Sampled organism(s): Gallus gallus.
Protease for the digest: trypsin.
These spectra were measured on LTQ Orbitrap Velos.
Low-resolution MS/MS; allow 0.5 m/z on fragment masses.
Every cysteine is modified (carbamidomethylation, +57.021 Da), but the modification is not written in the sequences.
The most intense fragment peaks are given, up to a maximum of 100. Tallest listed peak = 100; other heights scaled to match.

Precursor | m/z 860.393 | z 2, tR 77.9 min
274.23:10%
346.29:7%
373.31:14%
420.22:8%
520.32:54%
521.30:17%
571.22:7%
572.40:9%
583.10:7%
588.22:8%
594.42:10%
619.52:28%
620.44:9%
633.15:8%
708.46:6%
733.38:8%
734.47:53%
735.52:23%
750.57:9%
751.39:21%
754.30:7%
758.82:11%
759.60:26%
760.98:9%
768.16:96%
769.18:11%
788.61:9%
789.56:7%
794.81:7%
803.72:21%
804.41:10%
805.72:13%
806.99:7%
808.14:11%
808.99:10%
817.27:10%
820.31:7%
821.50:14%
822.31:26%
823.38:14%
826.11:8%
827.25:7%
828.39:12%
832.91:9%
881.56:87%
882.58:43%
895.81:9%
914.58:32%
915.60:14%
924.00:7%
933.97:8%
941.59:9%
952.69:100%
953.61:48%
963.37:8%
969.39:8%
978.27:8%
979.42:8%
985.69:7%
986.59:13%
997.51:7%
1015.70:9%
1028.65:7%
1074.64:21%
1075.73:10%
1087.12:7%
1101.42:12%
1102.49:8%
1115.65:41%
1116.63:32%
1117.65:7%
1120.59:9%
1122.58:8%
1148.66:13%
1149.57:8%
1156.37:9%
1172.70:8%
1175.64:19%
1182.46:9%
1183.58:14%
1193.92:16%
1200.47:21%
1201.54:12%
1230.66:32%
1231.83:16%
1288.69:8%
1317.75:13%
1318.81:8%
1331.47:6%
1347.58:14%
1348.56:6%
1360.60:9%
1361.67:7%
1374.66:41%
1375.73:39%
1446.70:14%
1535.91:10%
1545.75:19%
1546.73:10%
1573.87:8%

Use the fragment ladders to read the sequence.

Neutral precursor mass: 1718.771 Da, from m/z 860.393 at charge 2+.

The y series goes from the C-terminus, and its starting value is water plus a proton (19.018):
y2 274.23: +255.21 = possibly R + V
y3 373.31: +99.08 = V
y4 520.32: +147.01 = F
y5 619.52: +99.20 = V
y6 734.47: +114.95 = D
y7 881.56: +147.09 = F
y8 952.69: +71.13 = A
y9 1115.65: +162.96 = Y
y10 1230.66: +115.01 = D
y11 1317.75: +87.09 = S
y12 1374.66: +56.91 = G
How far from the last y ion to MH+? 345.12 = a stretch that the mass alone does not identify

b series, reading in from the N-terminus, initial value a proton (1.007):
b 346.29: +345.28 = a stretch that the mass alone does not identify
b 1101.42: +755.13 = a stretch that the mass alone does not identify
b 1200.47: +99.05 = V
b 1347.58: +147.11 = F
b 1446.70: +99.12 = V
b 1545.75: +99.05 = V
Interval from the last b ion to the full peptide (MH+ less H2O): 156.02 = R

Partial sequence: <gap 345.28>GSDYAFDVFVVR.

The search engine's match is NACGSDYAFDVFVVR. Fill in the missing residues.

NAC[Carbamidomethyl] accounts for the 345.28 gap (calc. 345.111).
Total: 1718.772 Da calculated, 1718.771 Da from the precursor.

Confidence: confident, 99%
Assignments:
y2 274.23
b3 346.29
y3 373.31
y4 520.32
y4 13C 521.30
b6-NH3 588.22
y5 619.52
y5 13C 620.44
y6 734.47
y6 13C 735.52
y13++ 768.16
y14++ 803.72
b8-NH3 822.31
b8-NH3 13C 823.38
y7 881.56
y7 13C 882.58
y8 952.69
y8 13C 953.61
b9-NH3 969.39
b10 1101.42
b10 13C 1102.49
y9 1115.65
y9 13C 1116.63
b11-H2O 1182.46
b11-NH3 1183.58
b11 1200.47
b11 13C 1201.54
y10 1230.66
y10 13C 1231.83
y11 1317.75
y11 13C 1318.81
b12 1347.58
b12 13C 1348.56
y12 1374.66
y12 13C 1375.73
b13 1446.70
b14 1545.75
b14 13C 1546.73